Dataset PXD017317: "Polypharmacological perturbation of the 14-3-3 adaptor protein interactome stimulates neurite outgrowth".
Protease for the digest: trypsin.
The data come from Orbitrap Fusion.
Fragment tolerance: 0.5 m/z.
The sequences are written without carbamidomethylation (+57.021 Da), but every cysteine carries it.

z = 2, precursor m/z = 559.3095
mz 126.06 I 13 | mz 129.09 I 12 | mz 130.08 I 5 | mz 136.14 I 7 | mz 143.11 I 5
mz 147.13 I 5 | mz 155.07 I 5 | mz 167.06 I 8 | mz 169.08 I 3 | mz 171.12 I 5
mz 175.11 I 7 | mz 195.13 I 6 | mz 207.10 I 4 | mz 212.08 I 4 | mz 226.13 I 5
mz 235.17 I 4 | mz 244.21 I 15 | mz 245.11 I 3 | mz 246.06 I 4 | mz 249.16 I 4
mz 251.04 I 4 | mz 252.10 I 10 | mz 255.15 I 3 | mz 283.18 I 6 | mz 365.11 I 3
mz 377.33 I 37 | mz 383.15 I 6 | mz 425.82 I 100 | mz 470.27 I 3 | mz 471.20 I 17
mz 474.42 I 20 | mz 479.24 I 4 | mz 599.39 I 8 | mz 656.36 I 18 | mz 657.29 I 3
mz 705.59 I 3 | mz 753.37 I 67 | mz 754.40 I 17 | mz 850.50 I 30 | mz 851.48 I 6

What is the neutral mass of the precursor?
1116.604 Da = 2 × (m/z − 1.00728).

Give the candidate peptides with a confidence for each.
1) VAPPPGGAPGAAR, probability 99%

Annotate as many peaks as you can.
a2 143.11; b2 171.12; y1 175.11; y2 246.06; b4 365.11; y9++ 377.33; y10++ 425.82; y5 471.20; y11++ 474.42; y7 599.39; y8 656.36; y8 M+1 657.29; y9 753.37; y9 M+1 754.40; y10 850.50; y10 M+1 851.48